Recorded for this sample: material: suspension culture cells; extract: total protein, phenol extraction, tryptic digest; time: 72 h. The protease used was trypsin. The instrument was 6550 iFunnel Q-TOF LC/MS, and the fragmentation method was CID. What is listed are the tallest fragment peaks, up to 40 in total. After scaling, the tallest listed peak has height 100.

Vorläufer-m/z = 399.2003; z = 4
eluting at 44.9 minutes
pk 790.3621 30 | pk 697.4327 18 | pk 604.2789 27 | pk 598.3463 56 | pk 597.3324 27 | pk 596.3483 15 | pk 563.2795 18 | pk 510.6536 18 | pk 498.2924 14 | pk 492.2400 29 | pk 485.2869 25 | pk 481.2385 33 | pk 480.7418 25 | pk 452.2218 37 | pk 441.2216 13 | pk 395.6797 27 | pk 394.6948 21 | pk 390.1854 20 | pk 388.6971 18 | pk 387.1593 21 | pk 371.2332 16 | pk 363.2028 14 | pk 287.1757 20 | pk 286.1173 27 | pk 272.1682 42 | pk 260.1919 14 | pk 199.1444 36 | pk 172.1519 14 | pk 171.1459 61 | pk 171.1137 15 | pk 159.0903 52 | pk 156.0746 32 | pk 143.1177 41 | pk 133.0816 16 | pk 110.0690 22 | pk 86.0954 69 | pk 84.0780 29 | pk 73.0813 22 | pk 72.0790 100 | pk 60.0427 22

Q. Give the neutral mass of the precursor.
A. 1592.772 Da, from (m/z − 1.00728) × 4.

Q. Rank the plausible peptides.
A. SKFEAAGIWYEHR (almost certain, 99%)

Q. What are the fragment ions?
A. 86.10 = immonium L/I, 110.07 = immonium H, 159.09 = immonium W, 363.20 = b3, 394.69 = precursor-H2O 4+, 395.68 = y5 2+, 441.22 = y3, 452.22 = y6 2+, 480.74 = y7 2+, 492.24 = b4, 563.28 = b5, 604.28 = y4, 790.36 = y5

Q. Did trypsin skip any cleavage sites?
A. Missed cleavage count: 1; located after K2.

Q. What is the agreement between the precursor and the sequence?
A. Computed m/z 399.2007, giving -0.9 ppm error.

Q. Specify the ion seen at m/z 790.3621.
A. m/z 790.3621 is due to y5, that is, the last 5 residues (WYEHR), charge 1+.